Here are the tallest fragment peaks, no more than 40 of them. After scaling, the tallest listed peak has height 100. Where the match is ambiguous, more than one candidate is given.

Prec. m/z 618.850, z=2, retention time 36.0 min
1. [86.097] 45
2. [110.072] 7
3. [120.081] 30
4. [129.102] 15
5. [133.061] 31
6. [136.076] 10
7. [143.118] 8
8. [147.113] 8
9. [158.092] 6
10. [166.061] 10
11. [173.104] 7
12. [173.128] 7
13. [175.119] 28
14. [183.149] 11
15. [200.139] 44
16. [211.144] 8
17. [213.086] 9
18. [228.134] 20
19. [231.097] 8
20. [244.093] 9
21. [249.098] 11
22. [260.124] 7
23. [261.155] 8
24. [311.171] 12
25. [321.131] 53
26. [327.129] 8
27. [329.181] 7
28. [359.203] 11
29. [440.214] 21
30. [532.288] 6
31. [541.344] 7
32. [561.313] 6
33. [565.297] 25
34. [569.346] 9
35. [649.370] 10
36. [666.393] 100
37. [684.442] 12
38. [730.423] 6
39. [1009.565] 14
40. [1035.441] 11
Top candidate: (+57.02)-GLTEIPPIPSR (medium, 65%); or another sequence or form (very low, 35%)
Measured neutral mass: 1235.685 Da
Peak identities:
m/z 86.097: imm L/I
m/z 158.092: y1-NH3
m/z 175.119: y1
m/z 183.149: internal IP-CO
m/z 200.139: a2
m/z 211.144: internal IP
m/z 213.086: internal TE-H2O
m/z 228.134: b2
m/z 231.097: internal TE
m/z 311.171: b3-H2O
m/z 329.181: b3
m/z 359.203: y3
m/z 440.214: b4-H2O
m/z 649.370: y6-NH3
m/z 666.393: y6
m/z 1009.565: y9

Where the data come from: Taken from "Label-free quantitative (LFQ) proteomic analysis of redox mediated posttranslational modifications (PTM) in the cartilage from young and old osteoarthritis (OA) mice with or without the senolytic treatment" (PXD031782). Species sampled: Mus musculus. Sample conditions: strain: C57BL/6; material: knee joint cartilage; health: osteoarthritis (anterior cruciate ligament transection). The proteins were cleaved with trypsin. The instrument was Q Exactive HF.